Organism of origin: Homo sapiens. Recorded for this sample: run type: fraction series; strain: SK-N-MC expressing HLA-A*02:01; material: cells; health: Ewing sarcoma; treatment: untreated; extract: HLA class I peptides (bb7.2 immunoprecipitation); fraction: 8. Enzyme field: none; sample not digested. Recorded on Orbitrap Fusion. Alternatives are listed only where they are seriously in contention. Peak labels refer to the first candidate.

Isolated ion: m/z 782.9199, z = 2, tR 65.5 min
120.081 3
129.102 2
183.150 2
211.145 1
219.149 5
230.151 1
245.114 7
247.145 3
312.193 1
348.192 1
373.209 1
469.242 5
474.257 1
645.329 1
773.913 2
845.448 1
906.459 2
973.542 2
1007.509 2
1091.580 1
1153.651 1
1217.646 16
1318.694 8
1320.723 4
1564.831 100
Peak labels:
| m/z | ion |
|---|---|
| 245.114 | y2 |
| 373.209 | y3 |
| 474.257 | y4 |
| 906.459 | y8 |
| 1007.509 | y9 |
| 1217.646 | y11 |
| 1318.694 | y12 |
| 247.145 | b2 |
| 348.192 | b3 |
| 1091.580 | b10 |
| 1320.723 | b12 |
| 1153.651 | y11-CH4SO |
| 219.149 | a2 |
| 773.913 | precursor-H2O^2 |
| 1564.831 | precursor |
| 312.193 | internal TPL |
| 645.329 | internal PLTSM(ox)V |
| 120.081 | F immonium |
Assignment: FVTPLTSM(ox)VVTKPE [high]
Modified residues: oxidation on M8; Chemical formula: C71H117N15O22S; Bonds covered: 7 of 13; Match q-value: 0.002; Source protein: Inter-alpha-trypsin inhibitor heavy chain H3 (ITIH3, Q06033); Protein positions: 594-607; Protein's organism: Homo sapiens; Observed mass: 1563.825 Da